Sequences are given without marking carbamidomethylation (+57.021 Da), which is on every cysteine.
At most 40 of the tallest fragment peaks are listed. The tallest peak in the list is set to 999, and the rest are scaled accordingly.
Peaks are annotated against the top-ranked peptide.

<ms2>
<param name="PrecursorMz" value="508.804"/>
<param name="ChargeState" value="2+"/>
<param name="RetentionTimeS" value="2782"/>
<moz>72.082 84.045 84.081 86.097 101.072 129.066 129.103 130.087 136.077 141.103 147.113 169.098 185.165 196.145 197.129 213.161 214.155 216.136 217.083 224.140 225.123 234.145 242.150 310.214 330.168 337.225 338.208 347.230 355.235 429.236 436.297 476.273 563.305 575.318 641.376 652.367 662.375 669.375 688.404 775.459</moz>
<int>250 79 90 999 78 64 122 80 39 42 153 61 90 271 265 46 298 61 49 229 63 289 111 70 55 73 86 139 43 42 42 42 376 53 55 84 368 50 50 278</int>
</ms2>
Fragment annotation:
147.113: y1
234.145: y2
347.230: y3
476.273: y4
563.305: y5
662.375: y6
775.459: y7
242.150: b2
355.235: b3
129.103: y1-H2O
130.087: y1-NH3
216.136: y2-H2O
224.140: b2-H2O
225.123: b2-NH3
337.225: b3-H2O
338.208: b3-NH3
436.297: b4-H2O
652.367: b6-H2O
101.072: a1
214.155: a2
185.165: int. IV-CO
213.161: int. IV
217.083: int. SE
330.168: int. SEL
429.236: int. IVSE
72.082: immonium V
84.045: immonium E-H2O
84.081: immonium K-NH3
86.097: immonium L/I
Peptide matches:
#1 QLIVSELSK, 99%
Molecular formula: C45H81N11O15
Calculated monoisotopic mass: 1015.5914 Da
Intensity explained: 82%
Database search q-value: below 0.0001
Neutral mass: 1015.593 Da

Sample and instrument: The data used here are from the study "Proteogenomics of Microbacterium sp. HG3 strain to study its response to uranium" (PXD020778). Biological source: Microbacterium sp. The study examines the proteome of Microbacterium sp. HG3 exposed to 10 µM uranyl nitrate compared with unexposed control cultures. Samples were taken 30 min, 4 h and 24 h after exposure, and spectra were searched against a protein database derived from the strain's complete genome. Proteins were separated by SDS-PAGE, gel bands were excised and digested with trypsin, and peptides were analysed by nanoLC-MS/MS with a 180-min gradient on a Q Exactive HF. Digestion was done with trypsin. Recorded on Q Exactive HF.